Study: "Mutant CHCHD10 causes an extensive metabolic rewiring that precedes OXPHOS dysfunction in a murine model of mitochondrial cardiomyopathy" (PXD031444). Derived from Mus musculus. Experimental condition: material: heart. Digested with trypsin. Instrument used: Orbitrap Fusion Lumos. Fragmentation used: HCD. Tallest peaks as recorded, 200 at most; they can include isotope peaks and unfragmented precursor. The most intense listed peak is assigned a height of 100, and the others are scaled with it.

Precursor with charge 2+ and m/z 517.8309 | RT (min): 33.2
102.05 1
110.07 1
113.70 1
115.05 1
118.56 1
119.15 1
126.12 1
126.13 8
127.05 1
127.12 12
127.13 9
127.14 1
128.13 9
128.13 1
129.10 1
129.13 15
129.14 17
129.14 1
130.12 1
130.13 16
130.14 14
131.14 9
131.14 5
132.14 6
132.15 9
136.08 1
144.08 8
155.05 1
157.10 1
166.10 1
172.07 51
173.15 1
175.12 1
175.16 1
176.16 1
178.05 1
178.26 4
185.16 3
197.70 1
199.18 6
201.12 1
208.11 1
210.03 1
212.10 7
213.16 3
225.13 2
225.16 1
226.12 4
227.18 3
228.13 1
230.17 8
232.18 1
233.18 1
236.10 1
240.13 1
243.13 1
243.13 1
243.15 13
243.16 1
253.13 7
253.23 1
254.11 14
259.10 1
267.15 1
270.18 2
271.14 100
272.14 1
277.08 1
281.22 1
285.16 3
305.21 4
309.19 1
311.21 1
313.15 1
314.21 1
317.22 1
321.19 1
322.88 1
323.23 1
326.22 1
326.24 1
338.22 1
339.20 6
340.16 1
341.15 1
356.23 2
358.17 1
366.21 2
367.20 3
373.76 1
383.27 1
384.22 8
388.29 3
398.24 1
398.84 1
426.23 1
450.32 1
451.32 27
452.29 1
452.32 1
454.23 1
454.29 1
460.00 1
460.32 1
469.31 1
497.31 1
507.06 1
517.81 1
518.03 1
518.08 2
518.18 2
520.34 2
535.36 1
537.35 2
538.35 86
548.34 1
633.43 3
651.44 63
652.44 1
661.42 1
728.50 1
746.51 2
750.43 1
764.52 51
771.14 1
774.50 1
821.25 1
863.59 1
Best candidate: NGVILSK(+304.21)
Chance of being right: 0.98
Formula: C40[13C]7H84N10[15N]2O13 | Precursor error: +1.6 ppm | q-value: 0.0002 | From protein: Transgelin (Tagln, P37804) | Protein's organism: Mus musculus
Matched peaks: tag reporter (126.12), tag reporter (126.13), tag reporter (127.12), tag reporter (127.13), tag reporter (127.14), tag reporter (128.13), tag reporter (128.13), int(GV-CO) (129.10), tag reporter (129.13), tag reporter (129.14), tag reporter (129.14), tag reporter (130.13), tag reporter (130.14), tag reporter (131.14), tag reporter (131.14), tag reporter (132.14), tag reporter (132.15), a2+ (144.08), b2-NH3+ (155.05), int(GV) (157.10), b2+ (172.07), int(VI-CO) (185.16), int(IL-CO) (199.18), int(LS) (201.12), int(VI) (213.16), int(IL) (227.18), a3+ (243.15), b3-H2O+ (253.13), b3-NH3+ (254.11), int(GVI) (270.18), b3+ (271.14), b3+ 13C (272.14), intact tag (305.21), int(ILS) (314.21), int(VIL) (326.24), a4+ (356.23), b4-H2O+ (366.21), b4-NH3+ (367.20), y4-H2O++ (373.76), int(GVIL) (383.27), b4+ (384.22), y1+ (451.32), y1+ 13C (452.32), a5+ (469.31), b5+ (497.31), y2-H2O+ (520.34), y2+ (538.35), y3-H2O+ (633.43), y3+ (651.44), y3+ 13C (652.44), y4-H2O+ (746.51), y4+ (764.52), y5+ (863.59)